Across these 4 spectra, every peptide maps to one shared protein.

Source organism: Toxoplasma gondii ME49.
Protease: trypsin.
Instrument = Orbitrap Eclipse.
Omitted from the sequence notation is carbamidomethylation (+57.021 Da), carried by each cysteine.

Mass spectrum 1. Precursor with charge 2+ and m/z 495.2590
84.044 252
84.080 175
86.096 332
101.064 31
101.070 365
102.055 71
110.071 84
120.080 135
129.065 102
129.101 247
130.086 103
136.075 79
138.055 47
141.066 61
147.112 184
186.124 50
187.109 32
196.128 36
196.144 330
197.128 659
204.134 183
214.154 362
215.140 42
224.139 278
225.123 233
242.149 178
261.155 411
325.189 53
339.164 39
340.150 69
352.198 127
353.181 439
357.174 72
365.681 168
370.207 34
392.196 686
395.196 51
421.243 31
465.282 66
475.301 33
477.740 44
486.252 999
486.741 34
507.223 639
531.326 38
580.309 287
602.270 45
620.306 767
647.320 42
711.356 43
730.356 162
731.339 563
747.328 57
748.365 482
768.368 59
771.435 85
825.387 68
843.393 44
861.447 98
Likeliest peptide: QLQLDMGGK (very strong)
Peak assignments:
486.252	parent-H2O++
620.306	y6
392.196	y4
507.223	y5
731.339	y7-NH3
748.365	y7
353.181	b3-NH3
261.155	y3
101.070	a1
214.154	a2
86.096	immonium L/I
580.309	b5-H2O
224.139	b2-H2O
84.044	immonium Q-NH3
129.101	y1-H2O
225.123	b2-NH3
147.112	y1
204.134	y2
242.149	b2
84.080	immonium K-NH3
365.681	y7-H2O++
730.356	y7-H2O
352.198	b3-H2O
130.086	y1-NH3
861.447	y8
357.174	internal QLD
825.387	b8-H2O
465.282	b4-H2O
768.368	b7-H2O
186.124	y2-H2O
843.393	b8
486.741	parent-NH3++
370.207	b3
187.109	y2-NH3

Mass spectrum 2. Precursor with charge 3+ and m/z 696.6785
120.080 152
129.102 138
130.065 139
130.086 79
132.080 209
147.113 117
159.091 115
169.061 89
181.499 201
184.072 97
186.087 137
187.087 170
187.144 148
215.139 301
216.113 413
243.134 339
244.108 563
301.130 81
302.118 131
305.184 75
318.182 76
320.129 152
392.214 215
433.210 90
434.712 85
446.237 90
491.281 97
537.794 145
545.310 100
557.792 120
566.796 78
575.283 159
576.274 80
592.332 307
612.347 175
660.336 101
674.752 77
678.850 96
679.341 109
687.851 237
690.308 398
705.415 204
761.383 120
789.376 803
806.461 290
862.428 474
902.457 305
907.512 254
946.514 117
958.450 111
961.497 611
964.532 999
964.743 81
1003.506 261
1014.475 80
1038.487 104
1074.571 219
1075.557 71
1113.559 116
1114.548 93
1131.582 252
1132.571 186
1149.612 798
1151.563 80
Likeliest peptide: IEVNASAGSGAGATIVDEQGNK (very strong)
Peak assignments:
789.376	y7
690.308	y6
243.134	b2
902.457	y8
215.139	a2
1003.506	y9
1131.582	y11
575.283	y5
129.102	y1-H2O
186.087	internal GAG
147.113	y1
1113.559	y11-H2O
1114.548	y11-NH3
446.237	y4
1014.475	b12
130.086	y1-NH3
318.182	y3

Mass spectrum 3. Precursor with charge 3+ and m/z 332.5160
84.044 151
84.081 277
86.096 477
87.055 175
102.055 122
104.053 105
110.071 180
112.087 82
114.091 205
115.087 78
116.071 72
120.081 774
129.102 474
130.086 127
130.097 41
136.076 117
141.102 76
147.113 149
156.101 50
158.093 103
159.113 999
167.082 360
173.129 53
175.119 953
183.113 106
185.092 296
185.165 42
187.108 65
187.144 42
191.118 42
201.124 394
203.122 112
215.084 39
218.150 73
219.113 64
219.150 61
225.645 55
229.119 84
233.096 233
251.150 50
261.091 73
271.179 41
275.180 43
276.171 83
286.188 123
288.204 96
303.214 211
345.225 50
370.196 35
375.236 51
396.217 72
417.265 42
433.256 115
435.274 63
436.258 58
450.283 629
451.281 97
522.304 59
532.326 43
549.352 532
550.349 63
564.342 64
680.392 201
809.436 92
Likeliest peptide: SVEMVFKR (very strong)
Peak assignments:
159.113	a2
175.119	y1
120.081	immonium F
450.283	y3
549.352	y4
201.124	internal VE-CO
84.081	immonium K-NH3
233.096	internal EM-CO
303.214	y2
680.392	y5
84.044	immonium E-H2O
286.188	y2-NH3
102.055	immonium E
433.256	y3-NH3
104.053	immonium M
158.093	y1-NH3
809.436	y6
229.119	internal VE
276.171	internal FK
112.087	immonium R-NH3
261.091	internal EM
396.217	y6-H2O++
187.108	b2
225.645	y3++
275.180	y4++
532.326	y4-NH3

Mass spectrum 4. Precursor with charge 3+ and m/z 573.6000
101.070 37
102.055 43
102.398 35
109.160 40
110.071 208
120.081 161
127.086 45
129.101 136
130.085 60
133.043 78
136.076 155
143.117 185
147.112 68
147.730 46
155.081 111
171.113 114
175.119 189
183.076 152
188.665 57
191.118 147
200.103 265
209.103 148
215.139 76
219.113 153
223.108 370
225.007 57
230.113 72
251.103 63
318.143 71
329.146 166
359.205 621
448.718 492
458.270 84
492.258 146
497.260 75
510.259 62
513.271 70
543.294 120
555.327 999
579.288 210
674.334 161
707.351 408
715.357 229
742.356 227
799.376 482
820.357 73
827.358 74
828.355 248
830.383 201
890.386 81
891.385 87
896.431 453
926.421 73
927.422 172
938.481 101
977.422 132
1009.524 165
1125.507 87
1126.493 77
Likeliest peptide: AQELATQM[Oxidation]DCPVPSR (very strong)
Peak assignments:
555.327	y5
359.205	y3
200.103	b2
715.357	y6
830.383	y7
175.119	y1
329.146	b3
183.076	b2-NH3
977.422	y8
458.270	y4
133.043	immonium C(cam)
513.271	b5
102.055	immonium E
101.070	immonium Q
Probable second peptide in the scan: SYPGYSPYGR/2 at m/z 573.77, with b2 251.103, y4 492.258, y5 579.288, y6 742.356, y7 799.376, y8 896.431

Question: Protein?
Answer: Alveolin domain containing intermediate filament IMC7 (IMC7, S8GJM7).

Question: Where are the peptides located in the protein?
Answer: AQELATQMDCPVPSR (261-275), IEVNASAGSGAGATIVDEQGNK (278-299), QLQLDMGGK (300-308), SVEMVFKR (312-319).

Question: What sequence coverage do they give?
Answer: The coverage comes to 54 of 429 residues, or 13%.